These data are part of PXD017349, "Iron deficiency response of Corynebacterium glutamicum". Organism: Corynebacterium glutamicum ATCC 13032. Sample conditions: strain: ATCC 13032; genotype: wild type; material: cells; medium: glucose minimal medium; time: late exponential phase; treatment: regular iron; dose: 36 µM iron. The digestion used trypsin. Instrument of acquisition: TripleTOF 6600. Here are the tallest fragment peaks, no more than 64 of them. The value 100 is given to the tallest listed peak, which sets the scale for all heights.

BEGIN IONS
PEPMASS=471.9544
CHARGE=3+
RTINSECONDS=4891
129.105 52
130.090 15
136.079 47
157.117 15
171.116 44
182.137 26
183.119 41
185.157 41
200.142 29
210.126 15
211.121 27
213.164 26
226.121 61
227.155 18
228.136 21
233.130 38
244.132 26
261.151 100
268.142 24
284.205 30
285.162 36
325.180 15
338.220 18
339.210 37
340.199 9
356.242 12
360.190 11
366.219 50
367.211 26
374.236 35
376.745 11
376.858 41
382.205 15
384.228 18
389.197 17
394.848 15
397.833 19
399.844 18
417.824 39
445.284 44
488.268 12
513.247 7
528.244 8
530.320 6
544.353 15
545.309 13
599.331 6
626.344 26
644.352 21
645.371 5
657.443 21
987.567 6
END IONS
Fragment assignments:
261.151  y2
374.236  y3
445.284  y4
544.353  y5
657.443  y6
228.136  b2
285.162  b3
384.228  b4
644.352  b6
129.105  y1-H2O
244.132  y2-NH3
210.126  b2-H2O
366.219  b4-H2O
626.344  b6-H2O
200.142  a2
136.079  immonium Y
Best match: QVGVPYILVALNK
Est. probability: 0.99
Formula: C67H112N16O17
Theoretical neutral mass: 1412.8391 Da
Share of listed intensity explained: 42%
Backbone bonds with an ion: 9 of 12
From protein: Elongation factor Tu (tuf, P42439)
Residues: 127-139
Order not shown by the fragments: Q1-V2, P5-Y6, N12-K13